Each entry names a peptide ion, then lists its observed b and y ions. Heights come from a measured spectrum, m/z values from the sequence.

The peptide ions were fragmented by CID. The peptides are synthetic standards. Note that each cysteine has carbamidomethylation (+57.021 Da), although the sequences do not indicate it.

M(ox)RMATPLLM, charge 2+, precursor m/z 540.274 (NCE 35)
* 263.142  13% [y2]
* 304.138  1% [b5(2+)]
* 304.144  1% [b2]
* 376.226  1% [y3]
* 409.207  6% [b7(2+)]
* 435.184  2% [b3]
* 465.749  100% [b8(2+)]
* 473.279  31% [y4]
* 506.221  4% [b4]
* 574.327  2% [y5]
* 607.269  30% [b5]
* 645.364  1% [y6]
* 704.322  1% [b6]
* 776.404  1% [y7]
* 817.406  22% [b7]
* 930.490  14% [b8]
* 932.506  1% [y8]

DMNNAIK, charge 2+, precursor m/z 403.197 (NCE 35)
* 147.113  19% [y1]
* 223.142  1% [y4(2+)]
* 247.075  22% [b2]
* 260.197  8% [y2]
* 280.164  1% [y5(2+)]
* 331.234  9% [y3]
* 345.684  17% [y6(2+)]
* 361.118  10% [b3]
* 445.277  11% [y4]
* 475.161  3% [b4]
* 546.198  8% [b5]
* 559.320  100% [y5]
* 659.282  21% [b6]
* 690.360  1% [y6]

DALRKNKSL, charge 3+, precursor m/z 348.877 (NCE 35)
* 132.102  5% [y1]
* 174.118  1% [y3(2+)]
* 187.071  12% [b2]
* 219.134  5% [y2]
* 228.632  3% [b4(2+)]
* 231.140  1% [y4(2+)]
* 292.679  3% [b5(2+)]
* 295.187  5% [y5(2+)]
* 300.155  2% [b3]
* 349.701  1% [b6(2+)]
* 373.238  14% [y6(2+)]
* 413.748  31% [b7(2+)]
* 429.780  100% [y7(2+)]
* 456.257  13% [b4]
* 457.264  49% [b8(2+)]
* 461.272  4% [y4]
* 465.298  40% [y8(2+)]
* 584.352  1% [b5]
* 589.367  1% [y5]
* 698.394  1% [b6]
* 745.468  1% [y6]

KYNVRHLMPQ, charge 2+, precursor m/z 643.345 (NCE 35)
* 244.129  11% [y2]
* 292.166  1% [b2]
* 313.160  2% [y5(2+)]
* 331.193  2% [b5(2+)]
* 375.170  1% [y3]
* 391.211  2% [y6(2+)]
* 406.208  2% [b3]
* 456.264  2% [b7(2+)]
* 488.254  3% [y4]
* 505.277  4% [b4]
* 521.784  4% [b8(2+)]
* 570.311  26% [b9(2+)]
* 579.298  21% [y9(2+)]
* 625.313  100% [y5]
* 661.378  3% [b5]
* 781.414  2% [y6]
* 798.437  4% [b6]
* 880.482  3% [y7]
* 911.521  1% [b7]
* 994.525  2% [y8]
* 1042.562  8% [b8]
* 1139.614  21% [b9]
* 1157.588  6% [y9]

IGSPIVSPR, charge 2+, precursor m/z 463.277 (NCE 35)
* 171.113  6% [b2]
* 175.119  2% [y1]
* 258.145  17% [b3]
* 272.172  7% [y2]
* 286.182  2% [y5(2+)]
* 334.708  100% [y6(2+)]
* 355.198  3% [b4]
* 359.204  33% [y3]
* 378.224  62% [y7(2+)]
* 406.735  1% [y8(2+)]
* 458.272  8% [y4]
* 468.282  2% [b5]
* 567.350  14% [b6]
* 571.356  10% [y5]
* 654.382  2% [b7]
* 668.409  41% [y6]
* 751.435  1% [b8]
* 755.441  9% [y7]
* 812.462  10% [y8]

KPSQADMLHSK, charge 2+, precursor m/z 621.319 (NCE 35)
* 226.155  30% [b2]
* 234.145  21% [y2]
* 308.168  3% [y5(2+)]
* 313.187  1% [b3]
* 314.158  1% [b6(2+)]
* 371.204  12% [y3]
* 436.221  5% [b8(2+)]
* 441.246  8% [b4]
* 465.229  8% [y8(2+)]
* 484.288  25% [y4]
* 504.750  21% [b9(2+)]
* 512.283  5% [b5]
* 548.266  45% [b10(2+)]
* 557.271  100% [y10(2+)]
* 615.328  40% [y5]
* 627.310  12% [b6]
* 730.355  11% [y6]
* 758.350  8% [b7]
* 801.392  15% [y7]
* 871.434  43% [b8]
* 929.451  19% [y8]
* 1008.493  41% [b9]
* 1016.483  51% [y9]
* 1095.525  25% [b10]
* 1113.536  41% [y10]

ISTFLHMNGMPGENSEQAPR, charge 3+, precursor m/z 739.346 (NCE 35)
* 236.137  1% [y4(2+)]
* 272.172  5% [y2]
* 300.659  1% [y5(2+)]
* 302.171  1% [b3]
* 343.209  4% [y3]
* 344.175  1% [y6(2+)]
* 350.195  1% [b6(2+)]
* 401.196  1% [y7(2+)]
* 415.715  1% [b7(2+)]
* 449.239  1% [b4]
* 465.717  1% [y8(2+)]
* 471.267  6% [y4]
* 472.737  3% [b8(2+)]
* 494.228  1% [y9(2+)]
* 542.755  100% [y10(2+)]
* 562.324  1% [b5]
* 566.768  6% [b10(2+)]
* 600.310  7% [y5]
* 608.275  4% [y11(2+)]
* 615.294  1% [b11(2+)]
* 636.786  3% [y12(2+)]
* 643.805  1% [b12(2+)]
* 687.342  11% [y6]
* 693.807  2% [y13(2+)]
* 699.382  5% [b6]
* 708.326  8% [b13(2+)]
* 759.327  1% [y14(2+)]
* 801.385  13% [y7]
* 808.863  5% [b15(2+)]
* 827.857  2% [y15(2+)]
* 830.423  2% [b7]
* 873.385  4% [b16(2+)]
* 884.399  2% [y16(2+)]
* 930.428  3% [y8]
* 937.414  7% [b17(2+)]
* 944.466  3% [b8]
* 957.933  3% [y17(2+)]
* 987.449  5% [y9]
* 1001.487  5% [b9]
* 1021.459  1% [b19(2+)]
* 1084.502  26% [y10]
* 1132.528  57% [b10]
* 1215.542  1% [y11]
* 1229.581  1% [b11]
* 1272.564  1% [y12]
* 1286.602  1% [b12]
* 1415.645  1% [b13]
* 1529.688  1% [b14]
* 1745.762  1% [b16]

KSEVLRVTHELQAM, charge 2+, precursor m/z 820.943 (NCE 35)
* 345.177  1% [b3]
* 349.154  2% [y3]
* 415.197  1% [y7(2+)]
* 444.245  1% [b4]
* 457.277  1% [b8(2+)]
* 462.238  2% [y4]
* 525.806  4% [b9(2+)]
* 557.329  3% [b5]
* 590.328  7% [b10(2+)]
* 591.281  2% [y5]
* 599.324  1% [y10(2+)]
* 646.870  23% [b11(2+)]
* 648.858  2% [y11(2+)]
* 710.899  91% [b12(2+)]
* 713.380  7% [y12(2+)]
* 713.430  7% [b6]
* 728.340  13% [y6]
* 746.418  100% [b13(2+)]
* 756.896  14% [y13(2+)]
* 812.499  22% [b7]
* 829.387  2% [y7]

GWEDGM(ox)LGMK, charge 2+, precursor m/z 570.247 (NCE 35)
* 244.108  63% [b2]
* 278.153  4% [y2]
* 298.151  1% [y5(2+)]
* 335.175  12% [y3]
* 373.151  12% [b3]
* 384.175  1% [y7(2+)]
* 448.259  12% [y4]
* 448.696  12% [y8(2+)]
* 488.178  9% [b4]
* 545.199  2% [b5]
* 595.294  3% [y5]
* 652.316  24% [y6]
* 692.234  4% [b6]
* 767.343  73% [y7]
* 805.319  8% [b7]
* 862.340  4% [b8]
* 896.385  100% [y8]
* 993.380  10% [b9]
* 1082.464  1% [y9]

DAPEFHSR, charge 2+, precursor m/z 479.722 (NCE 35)
* 175.119  1% [y1]
* 187.071  1% [b2]
* 262.151  3% [y2]
* 273.643  1% [y4(2+)]
* 284.124  1% [b3]
* 338.164  1% [y5(2+)]
* 386.690  100% [y6(2+)]
* 392.667  2% [b7(2+)]
* 399.210  4% [y3]
* 422.209  22% [y7(2+)]
* 546.278  5% [y4]
* 560.235  1% [b5]
* 675.321  3% [y5]
* 697.294  2% [b6]
* 772.374  7% [y6]
* 784.326  2% [b7]

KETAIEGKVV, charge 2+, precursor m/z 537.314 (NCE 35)
* 217.155  9% [y2]
* 258.145  5% [b2]
* 266.160  1% [y5(2+)]
* 345.250  1% [y3]
* 358.221  1% [y7(2+)]
* 359.193  2% [b3]
* 365.193  1% [b7(2+)]
* 402.271  13% [y4]
* 429.240  4% [b8(2+)]
* 430.230  4% [b4]
* 478.774  100% [b9(2+)]
* 531.314  3% [y5]
* 543.314  7% [b5]
* 644.398  5% [y6]
* 672.356  17% [b6]
* 715.435  3% [y7]
* 729.378  7% [b7]
* 816.483  12% [y8]
* 857.473  43% [b8]
* 945.525  14% [y9]
* 956.541  1% [b9]

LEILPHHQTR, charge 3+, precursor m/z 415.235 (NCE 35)
* 138.587  1% [y2(2+)]
* 175.119  1% [y1]
* 243.134  81% [b2]
* 271.146  7% [y4(2+)]
* 276.167  1% [y2]
* 339.675  14% [y5(2+)]
* 352.211  1% [b6(2+)]
* 356.218  10% [b3]
* 388.202  100% [y6(2+)]
* 404.225  5% [y3]
* 420.740  1% [b7(2+)]
* 469.302  4% [b4]
* 484.769  1% [b8(2+)]
* 535.293  1% [b9(2+)]
* 541.284  6% [y4]
* 565.807  68% [y9(2+)]
* 566.355  68% [b5]
* 678.343  1% [y5]
* 703.414  2% [b6]
* 775.396  9% [y6]
* 840.473  1% [b7]
* 888.480  1% [y7]